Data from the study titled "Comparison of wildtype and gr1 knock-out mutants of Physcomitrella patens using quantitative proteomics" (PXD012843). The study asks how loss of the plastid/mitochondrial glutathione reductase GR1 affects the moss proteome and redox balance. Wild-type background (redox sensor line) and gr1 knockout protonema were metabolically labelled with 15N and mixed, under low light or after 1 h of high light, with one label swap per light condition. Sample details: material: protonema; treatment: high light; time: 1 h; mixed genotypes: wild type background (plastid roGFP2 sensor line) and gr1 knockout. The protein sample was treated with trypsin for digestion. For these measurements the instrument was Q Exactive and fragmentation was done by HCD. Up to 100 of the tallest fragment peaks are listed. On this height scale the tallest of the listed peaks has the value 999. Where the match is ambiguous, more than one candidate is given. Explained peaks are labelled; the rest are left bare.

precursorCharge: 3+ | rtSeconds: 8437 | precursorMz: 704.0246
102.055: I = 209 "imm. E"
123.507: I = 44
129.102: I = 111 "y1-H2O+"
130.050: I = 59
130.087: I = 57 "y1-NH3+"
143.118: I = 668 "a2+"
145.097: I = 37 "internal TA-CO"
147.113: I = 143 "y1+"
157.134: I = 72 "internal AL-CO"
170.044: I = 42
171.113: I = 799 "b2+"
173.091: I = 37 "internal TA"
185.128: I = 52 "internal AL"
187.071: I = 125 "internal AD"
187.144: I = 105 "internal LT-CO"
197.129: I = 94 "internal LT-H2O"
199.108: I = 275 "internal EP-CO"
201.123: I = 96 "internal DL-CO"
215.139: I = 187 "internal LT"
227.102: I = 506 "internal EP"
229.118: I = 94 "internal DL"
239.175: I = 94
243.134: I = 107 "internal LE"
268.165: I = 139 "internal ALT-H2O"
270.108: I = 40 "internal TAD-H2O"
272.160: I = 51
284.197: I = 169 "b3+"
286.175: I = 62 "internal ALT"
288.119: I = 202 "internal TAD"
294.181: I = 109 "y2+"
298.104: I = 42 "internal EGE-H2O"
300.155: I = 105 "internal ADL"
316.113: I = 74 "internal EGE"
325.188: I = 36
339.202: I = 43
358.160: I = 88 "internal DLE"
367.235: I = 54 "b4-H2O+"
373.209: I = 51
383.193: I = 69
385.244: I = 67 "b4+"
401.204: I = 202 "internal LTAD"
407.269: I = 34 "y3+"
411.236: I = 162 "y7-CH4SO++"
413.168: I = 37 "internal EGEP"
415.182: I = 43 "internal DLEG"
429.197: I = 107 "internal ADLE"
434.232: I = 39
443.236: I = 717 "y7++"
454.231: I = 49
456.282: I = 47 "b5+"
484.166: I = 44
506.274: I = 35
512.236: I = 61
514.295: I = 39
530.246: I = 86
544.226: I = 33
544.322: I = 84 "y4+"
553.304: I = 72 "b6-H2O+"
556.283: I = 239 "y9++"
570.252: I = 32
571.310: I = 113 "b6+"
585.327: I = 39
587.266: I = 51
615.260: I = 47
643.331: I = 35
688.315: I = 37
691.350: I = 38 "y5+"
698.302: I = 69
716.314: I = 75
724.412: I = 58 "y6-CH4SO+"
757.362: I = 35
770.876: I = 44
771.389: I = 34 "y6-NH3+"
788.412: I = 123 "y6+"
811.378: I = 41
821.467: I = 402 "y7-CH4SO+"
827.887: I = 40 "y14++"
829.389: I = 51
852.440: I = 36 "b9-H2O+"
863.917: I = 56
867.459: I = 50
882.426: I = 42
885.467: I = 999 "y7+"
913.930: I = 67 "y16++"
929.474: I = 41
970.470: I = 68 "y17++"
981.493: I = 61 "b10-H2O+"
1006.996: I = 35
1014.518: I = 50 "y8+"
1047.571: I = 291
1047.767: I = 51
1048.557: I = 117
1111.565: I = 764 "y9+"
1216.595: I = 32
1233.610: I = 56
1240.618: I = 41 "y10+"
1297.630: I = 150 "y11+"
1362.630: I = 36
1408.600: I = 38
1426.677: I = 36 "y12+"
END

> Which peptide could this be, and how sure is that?
VALTADLEGEPEPPM[Oxidation]HLFK (almost certain, 99%)

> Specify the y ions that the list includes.
y1, y2, y3, y4, y5, y6, y7, y8, y9, y10, y11, y12, y14, y16 and y17.

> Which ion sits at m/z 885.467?
Assignment for m/z 885.467: y7+, i.e. the last 7 residues (PPMHLFK), charge 1+.

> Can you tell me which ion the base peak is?
What appears at m/z 885.467 is y7+, namely the last 7 residues (PPMHLFK), charge 1+.